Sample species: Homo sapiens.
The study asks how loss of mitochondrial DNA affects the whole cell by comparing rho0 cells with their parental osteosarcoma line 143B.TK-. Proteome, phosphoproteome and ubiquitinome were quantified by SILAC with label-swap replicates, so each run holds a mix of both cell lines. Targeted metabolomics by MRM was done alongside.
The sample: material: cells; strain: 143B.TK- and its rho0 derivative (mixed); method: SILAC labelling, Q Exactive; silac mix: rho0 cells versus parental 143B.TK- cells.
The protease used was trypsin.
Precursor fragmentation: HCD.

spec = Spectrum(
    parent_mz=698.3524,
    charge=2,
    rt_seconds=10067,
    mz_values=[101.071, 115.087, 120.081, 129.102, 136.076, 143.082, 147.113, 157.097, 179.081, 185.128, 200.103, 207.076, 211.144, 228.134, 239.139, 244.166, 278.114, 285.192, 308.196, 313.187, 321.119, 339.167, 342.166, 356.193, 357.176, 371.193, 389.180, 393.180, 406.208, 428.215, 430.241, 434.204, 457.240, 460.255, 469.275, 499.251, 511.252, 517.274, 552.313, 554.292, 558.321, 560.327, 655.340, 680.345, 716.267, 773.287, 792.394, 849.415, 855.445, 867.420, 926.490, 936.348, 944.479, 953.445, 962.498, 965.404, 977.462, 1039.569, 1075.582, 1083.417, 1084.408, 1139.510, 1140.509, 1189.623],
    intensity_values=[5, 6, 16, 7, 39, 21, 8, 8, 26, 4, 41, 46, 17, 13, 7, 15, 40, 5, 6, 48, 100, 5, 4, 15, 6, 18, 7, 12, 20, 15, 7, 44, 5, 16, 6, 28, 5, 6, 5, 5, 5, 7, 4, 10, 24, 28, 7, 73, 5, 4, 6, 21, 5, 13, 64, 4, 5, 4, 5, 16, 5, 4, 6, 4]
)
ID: (+43.01)-YNILGTNAIMDK (0.99)
Modified residues: carbamylation on the N-terminus
Formula: C60H98N16O20S
Monoisotopic mass: 1394.6864 Da
Intensity explained: 46%
Backbone bonds with an ion: 7 of 11
Protein match: Heterogeneous nuclear ribonucleoprotein U-like protein 1 (HNRNPUL1, Q9BUJ2)
Organism: Homo sapiens
Peak annotations: 147.113 is y1 | 393.180 is y3 | 792.394 is y7 | 849.415 is y8 | 962.498 is y9 | 1075.582 is y10 | 1189.623 is y11 | 207.076 is b1 | 321.119 is b2 | 434.204 is b3 | 129.102 is y1-H2O | 944.479 is y9-H2O | 179.081 is a1 | 406.208 is a3 | 185.128 is int AI | 228.134 is int NI | 136.076 is Imm-Y